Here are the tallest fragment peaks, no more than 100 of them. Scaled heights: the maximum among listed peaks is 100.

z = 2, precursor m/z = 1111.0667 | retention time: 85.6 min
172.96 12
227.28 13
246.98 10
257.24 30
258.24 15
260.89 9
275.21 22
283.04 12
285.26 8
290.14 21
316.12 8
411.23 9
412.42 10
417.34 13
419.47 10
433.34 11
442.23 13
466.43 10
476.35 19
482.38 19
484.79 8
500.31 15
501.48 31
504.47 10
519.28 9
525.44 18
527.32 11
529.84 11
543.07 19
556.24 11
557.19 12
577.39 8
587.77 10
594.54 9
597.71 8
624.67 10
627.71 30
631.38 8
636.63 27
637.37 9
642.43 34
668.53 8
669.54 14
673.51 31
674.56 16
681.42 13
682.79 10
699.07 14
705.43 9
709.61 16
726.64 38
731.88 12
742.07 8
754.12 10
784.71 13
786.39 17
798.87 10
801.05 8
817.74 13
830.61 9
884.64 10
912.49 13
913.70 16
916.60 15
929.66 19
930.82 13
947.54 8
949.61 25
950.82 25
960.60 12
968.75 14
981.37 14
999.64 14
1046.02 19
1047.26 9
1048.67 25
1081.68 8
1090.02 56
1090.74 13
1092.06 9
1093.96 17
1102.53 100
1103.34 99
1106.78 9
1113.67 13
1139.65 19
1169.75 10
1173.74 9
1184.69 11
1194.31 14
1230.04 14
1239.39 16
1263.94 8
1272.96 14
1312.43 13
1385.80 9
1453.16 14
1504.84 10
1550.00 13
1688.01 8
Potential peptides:
- (carb)-SANC(cam)LKNDNIVYIGDLIQK (confidence 0.90)
Elemental formula: C95H157N27O32S; Calculated mass: 2220.1209 Da; Error: -0.9 ppm; Intensity explained: 21%; Species: Methylorubrum extorquens
Identified fragments: 257.24: y2-H2O+; 275.21: y2+; 316.12: b3+; 476.35: b4+; 501.48: y4+; 673.51: y6+; 674.56: y6+ M+1; 786.39: y7+; 949.61: y8+; 1048.67: y9+; 1102.53: prec-H2O++; 1173.74: b10+; 1504.84: y13+

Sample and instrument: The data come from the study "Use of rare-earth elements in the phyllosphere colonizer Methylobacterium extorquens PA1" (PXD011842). Sample: Methylorubrum extorquens PA1. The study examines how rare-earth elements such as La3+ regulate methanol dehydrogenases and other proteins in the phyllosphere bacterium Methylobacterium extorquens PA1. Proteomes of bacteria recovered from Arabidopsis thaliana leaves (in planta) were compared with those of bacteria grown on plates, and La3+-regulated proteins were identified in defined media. Conditions of this sample: strain: PA1; material: bacterial cells. The protein sample was treated with trypsin for digestion. Run on Orbitrap Fusion, fragmented with HCD. Fragment m/z values are accurate only to about 0.5.